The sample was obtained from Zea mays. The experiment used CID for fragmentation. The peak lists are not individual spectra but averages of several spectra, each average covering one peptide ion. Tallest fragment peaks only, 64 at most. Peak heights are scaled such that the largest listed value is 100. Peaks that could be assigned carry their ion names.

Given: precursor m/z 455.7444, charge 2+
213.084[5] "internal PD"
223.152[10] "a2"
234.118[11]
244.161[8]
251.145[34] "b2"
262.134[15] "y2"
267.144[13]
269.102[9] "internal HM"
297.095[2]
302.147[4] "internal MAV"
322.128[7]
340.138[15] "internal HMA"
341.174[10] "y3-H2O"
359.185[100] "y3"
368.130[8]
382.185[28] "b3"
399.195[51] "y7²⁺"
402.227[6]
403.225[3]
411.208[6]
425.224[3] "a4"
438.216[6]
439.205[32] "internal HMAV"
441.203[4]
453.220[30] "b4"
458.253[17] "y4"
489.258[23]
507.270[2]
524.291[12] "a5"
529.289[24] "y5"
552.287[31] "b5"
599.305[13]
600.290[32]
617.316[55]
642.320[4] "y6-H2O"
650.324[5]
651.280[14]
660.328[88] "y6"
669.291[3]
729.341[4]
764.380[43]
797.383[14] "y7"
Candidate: LHMAVPDK
Est. probability: 99%
Monoisotopic mass: 909.4742 Da | Intensity explained: 67% | Backbone bonds with an ion: 6 of 7